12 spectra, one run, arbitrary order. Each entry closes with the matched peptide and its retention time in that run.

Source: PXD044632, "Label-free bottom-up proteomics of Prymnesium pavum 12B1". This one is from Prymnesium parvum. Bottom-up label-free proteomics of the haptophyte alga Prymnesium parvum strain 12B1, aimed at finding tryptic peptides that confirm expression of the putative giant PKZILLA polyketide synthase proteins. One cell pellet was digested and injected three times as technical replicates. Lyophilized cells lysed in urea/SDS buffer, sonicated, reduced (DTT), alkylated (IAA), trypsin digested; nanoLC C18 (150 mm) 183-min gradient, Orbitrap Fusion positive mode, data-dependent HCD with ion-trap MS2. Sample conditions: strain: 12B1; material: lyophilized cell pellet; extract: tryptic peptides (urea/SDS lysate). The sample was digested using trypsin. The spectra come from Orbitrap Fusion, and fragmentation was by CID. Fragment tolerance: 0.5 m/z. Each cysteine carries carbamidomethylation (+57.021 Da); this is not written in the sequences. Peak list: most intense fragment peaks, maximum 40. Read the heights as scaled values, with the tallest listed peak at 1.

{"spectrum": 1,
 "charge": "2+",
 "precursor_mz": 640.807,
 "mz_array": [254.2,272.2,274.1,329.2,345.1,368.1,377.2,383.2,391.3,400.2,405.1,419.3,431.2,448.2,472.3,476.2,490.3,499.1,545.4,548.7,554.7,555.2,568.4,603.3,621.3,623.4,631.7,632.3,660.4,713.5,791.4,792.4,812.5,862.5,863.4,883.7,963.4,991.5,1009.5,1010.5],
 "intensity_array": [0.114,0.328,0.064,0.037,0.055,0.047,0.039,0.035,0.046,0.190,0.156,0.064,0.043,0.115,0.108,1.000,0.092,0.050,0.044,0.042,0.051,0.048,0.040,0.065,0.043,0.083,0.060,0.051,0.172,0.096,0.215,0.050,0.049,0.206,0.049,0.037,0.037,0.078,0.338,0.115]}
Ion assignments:
545.4	y4
660.4	y5
791.4	y6
862.5	y7
1009.5	y8
419.3	b4
490.3	b5
621.3	b6
472.3	b5-H2O
603.3	b6-H2O
391.3	a4
254.2	b3-H2O or y2-H2O
272.2	y2 or b3
792.4	y6 13C
863.4	y7 13C
1010.5	y8 13C
Ranked matches: {"ATVFAMDCIPR": "99%"}
Eluted at 85.0 min

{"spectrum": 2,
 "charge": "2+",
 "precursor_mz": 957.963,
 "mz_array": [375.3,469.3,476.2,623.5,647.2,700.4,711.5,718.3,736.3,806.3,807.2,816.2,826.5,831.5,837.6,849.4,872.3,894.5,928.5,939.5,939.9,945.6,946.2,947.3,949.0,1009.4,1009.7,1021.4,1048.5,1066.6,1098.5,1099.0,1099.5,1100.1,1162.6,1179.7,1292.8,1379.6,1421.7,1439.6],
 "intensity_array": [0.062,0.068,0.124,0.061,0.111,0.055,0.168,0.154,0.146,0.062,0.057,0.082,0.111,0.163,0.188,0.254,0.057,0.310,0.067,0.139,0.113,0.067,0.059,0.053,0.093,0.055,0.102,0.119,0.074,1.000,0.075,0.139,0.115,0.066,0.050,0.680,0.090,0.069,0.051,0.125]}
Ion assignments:
375.3	y3
476.2	y4
837.6	y7
894.5	y8
1009.4	y9
1066.6	y10
1179.7	y11
1292.8	y12
647.2	y12^2+
1379.6	y13
736.3	b7
849.4	b8
1021.4	b10
1439.6	b14
1048.5	y10-H2O
1162.6	y11-NH3
718.3	b7-H2O
831.5	b8-H2O
1421.7	b14-H2O
949.0	p-H2O^2+
Ranked matches: {"FAMDASILGDGPTYTVTR": "99%"}
Eluted at 100.4 min

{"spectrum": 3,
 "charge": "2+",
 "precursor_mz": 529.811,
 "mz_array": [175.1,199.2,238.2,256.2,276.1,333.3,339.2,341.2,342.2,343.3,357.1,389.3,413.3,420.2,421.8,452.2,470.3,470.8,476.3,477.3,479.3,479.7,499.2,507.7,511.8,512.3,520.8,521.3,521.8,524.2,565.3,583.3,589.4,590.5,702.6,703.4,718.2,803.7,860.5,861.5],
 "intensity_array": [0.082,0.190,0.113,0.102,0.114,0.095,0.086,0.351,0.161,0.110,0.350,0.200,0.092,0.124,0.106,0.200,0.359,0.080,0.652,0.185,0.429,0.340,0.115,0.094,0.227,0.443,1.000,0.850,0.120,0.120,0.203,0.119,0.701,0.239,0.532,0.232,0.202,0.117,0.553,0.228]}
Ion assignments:
175.1	y1
276.1	y2
389.3	y3
476.3	y4
589.4	y5
702.6	y6
860.5	y8
479.3	y9^2+
199.2	b2
256.2	b3
357.1	b4
470.3	b5
583.3	b6
238.2	b3-H2O
339.2	b4-H2O
452.2	b5-H2O
565.3	b6-H2O
520.8	p-H2O^2+
477.3	y4 13C
590.5	y5 13C
703.4	y6 13C
861.5	y8 13C
Ranked matches: {"TPGTLLSLTR": "99%"}
Eluted at 74.6 min

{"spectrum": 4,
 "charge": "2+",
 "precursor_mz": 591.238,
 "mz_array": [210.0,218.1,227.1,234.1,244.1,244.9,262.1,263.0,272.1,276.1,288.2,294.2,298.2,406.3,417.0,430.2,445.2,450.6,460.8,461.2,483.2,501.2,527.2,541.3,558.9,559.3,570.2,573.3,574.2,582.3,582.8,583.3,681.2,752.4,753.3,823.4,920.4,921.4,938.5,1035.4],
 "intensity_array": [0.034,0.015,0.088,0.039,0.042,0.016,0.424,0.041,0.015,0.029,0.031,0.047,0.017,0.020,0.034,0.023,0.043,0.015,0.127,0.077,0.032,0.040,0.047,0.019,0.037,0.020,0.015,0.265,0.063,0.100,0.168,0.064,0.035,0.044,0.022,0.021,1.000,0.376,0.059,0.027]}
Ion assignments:
406.3	y3
681.2	y5
752.4	y6
823.4	y7
920.4	y8
460.8	y8^2+
262.1	b2
430.2	b4
501.2	b5
1035.4	b9
244.1	b2-H2O
483.2	b5-H2O
234.1	a2
582.3	p-H2O^2+
753.3	y6 13C
921.4	y8 13C
Ranked matches: {"TCPAACDVCK": "99%"}
Eluted at 21.9 min

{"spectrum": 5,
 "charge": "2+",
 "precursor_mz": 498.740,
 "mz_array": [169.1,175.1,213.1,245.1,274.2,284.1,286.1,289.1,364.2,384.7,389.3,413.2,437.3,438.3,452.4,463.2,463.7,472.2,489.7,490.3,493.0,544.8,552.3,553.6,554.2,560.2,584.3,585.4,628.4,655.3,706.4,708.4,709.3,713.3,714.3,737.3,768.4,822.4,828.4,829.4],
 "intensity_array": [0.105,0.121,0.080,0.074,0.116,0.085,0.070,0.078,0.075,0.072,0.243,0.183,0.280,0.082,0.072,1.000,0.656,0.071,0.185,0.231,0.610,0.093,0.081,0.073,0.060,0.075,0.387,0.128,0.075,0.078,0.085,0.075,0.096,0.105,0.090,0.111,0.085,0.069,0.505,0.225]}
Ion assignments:
175.1	y1
274.2	y2
437.3	y3
584.3	y4
713.3	y5
828.4	y6
463.2	y7^2+
169.1	b2
284.1	b3
413.2	b4
560.2	b5
822.4	b7
489.7	p-H2O^2+
438.3	y3 13C
585.4	y4 13C
829.4	y6 13C
Ranked matches: {"APDEFYVR": "99%"}
Eluted at 56.1 min

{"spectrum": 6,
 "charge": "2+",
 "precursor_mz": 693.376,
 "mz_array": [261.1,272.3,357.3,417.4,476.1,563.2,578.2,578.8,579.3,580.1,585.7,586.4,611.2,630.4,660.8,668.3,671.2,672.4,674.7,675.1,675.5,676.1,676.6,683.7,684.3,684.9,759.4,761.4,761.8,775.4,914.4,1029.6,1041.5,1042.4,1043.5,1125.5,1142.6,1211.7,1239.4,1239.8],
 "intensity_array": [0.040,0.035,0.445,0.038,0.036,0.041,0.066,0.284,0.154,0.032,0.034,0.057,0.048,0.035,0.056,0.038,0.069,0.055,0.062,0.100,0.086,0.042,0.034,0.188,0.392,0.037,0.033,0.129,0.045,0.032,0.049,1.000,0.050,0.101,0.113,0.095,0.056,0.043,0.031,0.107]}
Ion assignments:
357.3	y3
775.4	y7
1043.5	y10
1142.6	y11
611.2	b6
914.4	b9
1029.6	b10
1239.8	b12
1125.5	y11-NH3
1211.7	a12
684.3	p-H2O^2+
Ranked matches: {"SRVPGNVGFDPLK": "99%"}
Eluted at 65.4 min

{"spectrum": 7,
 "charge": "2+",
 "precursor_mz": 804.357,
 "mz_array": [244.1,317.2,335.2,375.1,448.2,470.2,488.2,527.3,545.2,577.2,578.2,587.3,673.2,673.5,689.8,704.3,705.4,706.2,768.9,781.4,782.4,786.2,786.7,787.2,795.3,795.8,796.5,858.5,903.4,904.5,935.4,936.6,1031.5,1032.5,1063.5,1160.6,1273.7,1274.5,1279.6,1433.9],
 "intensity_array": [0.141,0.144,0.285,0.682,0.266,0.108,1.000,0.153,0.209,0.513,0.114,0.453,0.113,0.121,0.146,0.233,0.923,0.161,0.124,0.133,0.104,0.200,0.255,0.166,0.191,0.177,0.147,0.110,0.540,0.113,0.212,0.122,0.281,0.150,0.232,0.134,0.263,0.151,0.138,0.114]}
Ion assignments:
335.2	y2
448.2	y3
577.2	y4
705.4	y5
935.4	y7
1063.5	y8
1279.6	y10
704.3	y11^2+
768.9	y12^2+
545.2	b5
673.2	b6
903.4	b8
1031.5	b9
1160.6	b10
1273.7	b11
317.2	y2-H2O
527.3	b5-H2O
786.2	b7-H2O
795.3	p-H2O^2+
578.2	y4 13C
706.2	y5 13C
904.5	b8 13C
936.6	y7 13C
1032.5	b9 13C
1274.5	b11 13C
Ranked matches: {"AEQSEQMVQEICR": "99%"}
Eluted at 59.6 min

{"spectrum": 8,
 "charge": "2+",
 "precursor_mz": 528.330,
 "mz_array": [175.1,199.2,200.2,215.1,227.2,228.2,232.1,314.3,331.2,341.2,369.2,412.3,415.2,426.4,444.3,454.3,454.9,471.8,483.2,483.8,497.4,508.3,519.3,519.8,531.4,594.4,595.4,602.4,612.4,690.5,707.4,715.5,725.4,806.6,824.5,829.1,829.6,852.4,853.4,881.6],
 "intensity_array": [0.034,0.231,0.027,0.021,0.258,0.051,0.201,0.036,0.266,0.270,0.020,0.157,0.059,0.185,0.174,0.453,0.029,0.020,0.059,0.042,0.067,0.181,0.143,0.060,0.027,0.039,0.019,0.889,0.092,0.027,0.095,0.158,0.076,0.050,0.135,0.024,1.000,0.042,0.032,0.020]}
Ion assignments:
175.1	y1
232.1	y2
331.2	y3
444.3	y4
531.4	y5
602.4	y6
715.5	y7
829.6	y8
415.2	y8^2+
227.2	b2
341.2	b3
454.3	b4
612.4	b6
725.4	b7
824.5	b8
881.6	b9
215.1	y2-NH3
314.3	y3-NH3
508.3	b5-NH3
594.4	b6-H2O
707.4	b7-H2O
806.6	b8-H2O
199.2	a2
426.4	a4
497.4	a5
519.3	p-H2O^2+
Ranked matches: {"IINIASIVGR": "99%"}
Eluted at 93.1 min

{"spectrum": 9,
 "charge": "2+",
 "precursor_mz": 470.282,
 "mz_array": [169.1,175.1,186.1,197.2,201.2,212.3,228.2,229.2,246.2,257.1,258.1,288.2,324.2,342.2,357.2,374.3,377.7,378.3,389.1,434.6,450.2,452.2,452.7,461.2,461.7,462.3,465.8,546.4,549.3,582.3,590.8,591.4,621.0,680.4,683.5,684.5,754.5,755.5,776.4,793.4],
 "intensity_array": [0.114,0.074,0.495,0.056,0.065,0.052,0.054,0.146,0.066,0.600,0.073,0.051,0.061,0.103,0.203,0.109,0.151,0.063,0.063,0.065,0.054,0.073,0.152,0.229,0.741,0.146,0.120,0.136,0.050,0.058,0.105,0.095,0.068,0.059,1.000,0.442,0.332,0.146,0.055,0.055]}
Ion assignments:
246.2	y2
374.3	y3
683.5	y6
342.2	y6^2+
754.5	y7
377.7	y7^2+
186.1	b2
257.1	b3
793.4	b8
228.2	y2-H2O
357.2	y3-NH3
169.1	b2-NH3
450.2	b5-NH3
549.3	b6-NH3
776.4	b8-NH3
229.2	a3 or y2-NH3
461.7	p-H2O^2+
684.5	y6 13C
755.5	y7 13C
Ranked matches: {"ANAPIVQVK": "99%"}
Eluted at 34.8 min

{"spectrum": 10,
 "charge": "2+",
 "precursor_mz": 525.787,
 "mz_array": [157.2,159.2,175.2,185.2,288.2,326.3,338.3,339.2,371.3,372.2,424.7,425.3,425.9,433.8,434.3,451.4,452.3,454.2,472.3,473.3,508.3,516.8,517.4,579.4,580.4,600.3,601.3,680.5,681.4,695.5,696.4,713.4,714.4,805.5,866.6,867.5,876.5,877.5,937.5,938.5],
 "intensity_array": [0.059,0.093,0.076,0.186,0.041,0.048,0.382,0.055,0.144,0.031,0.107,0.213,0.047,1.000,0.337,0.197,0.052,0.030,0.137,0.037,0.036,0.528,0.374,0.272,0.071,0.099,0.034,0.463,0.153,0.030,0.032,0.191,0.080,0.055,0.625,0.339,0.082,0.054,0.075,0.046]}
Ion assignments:
175.2	y1
338.3	y2
451.4	y3
579.4	y4
680.5	y5
866.6	y6
433.8	y6^2+
937.5	y7
185.2	b2
371.3	b3
472.3	b4
600.3	b5
713.4	b6
876.5	b7
424.7	y6-H2O^2+
454.2	b4-H2O
695.5	b6-H2O
696.4	b6-NH3
516.8	p-H2O^2+
159.2	Imm-W
372.2	b3 13C
452.3	y3 13C
473.3	b4 13C
580.4	y4 13C
601.3	b5 13C
681.4	y5 13C
714.4	b6 13C
867.5	y6 13C
877.5	b7 13C
938.5	y7 13C
Ranked matches: {"LAWTQLYR": "99%"}
Eluted at 85.2 min

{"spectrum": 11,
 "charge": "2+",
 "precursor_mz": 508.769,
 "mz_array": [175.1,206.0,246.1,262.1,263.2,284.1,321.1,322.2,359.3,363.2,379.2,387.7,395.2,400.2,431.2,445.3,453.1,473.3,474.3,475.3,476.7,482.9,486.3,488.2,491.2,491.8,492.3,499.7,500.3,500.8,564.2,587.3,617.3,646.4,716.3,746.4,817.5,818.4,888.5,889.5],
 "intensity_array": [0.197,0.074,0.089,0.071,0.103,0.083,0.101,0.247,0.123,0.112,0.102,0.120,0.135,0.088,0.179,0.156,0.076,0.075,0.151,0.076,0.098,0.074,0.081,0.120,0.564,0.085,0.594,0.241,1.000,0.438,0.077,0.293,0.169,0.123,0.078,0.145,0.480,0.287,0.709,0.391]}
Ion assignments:
175.1	y1
246.1	y2
359.3	y3
488.2	y4
617.3	y5
746.4	y6
817.5	y7
888.5	y8
400.2	b4
499.7	p-H2O^2+
818.4	y7 13C
889.5	y8 13C
Ranked matches: {"KAAEEELAR": "99%"}
Eluted at 13.1 min

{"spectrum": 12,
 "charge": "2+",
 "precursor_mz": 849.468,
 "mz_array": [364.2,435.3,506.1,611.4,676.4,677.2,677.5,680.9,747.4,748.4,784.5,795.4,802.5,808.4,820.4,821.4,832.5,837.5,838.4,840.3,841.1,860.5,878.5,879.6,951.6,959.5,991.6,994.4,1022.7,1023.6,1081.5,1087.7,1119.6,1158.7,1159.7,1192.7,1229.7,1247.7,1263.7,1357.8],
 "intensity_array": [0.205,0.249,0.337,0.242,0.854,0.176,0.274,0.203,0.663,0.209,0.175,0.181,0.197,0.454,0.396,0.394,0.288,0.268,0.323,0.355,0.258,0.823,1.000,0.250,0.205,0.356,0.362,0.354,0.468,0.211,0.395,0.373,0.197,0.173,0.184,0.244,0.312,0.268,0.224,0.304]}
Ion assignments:
364.2	y3
435.3	y4
506.1	y5
676.4	y7
747.4	y8
860.5	y9
959.5	y10
1087.7	y11
1158.7	y12
1229.7	y13
1357.8	y14
611.4	b7
838.4	b9
951.6	b10
1022.7	b11
1192.7	b13
1263.7	b14
820.4	b9-H2O
840.3	p-H2O^2+
677.2	y7 13C
748.4	y8 13C
1023.6	b11 13C
Ranked matches: {"LVGAQAAQVLAGIAAGCK": "99%"}
Eluted at 105.1 min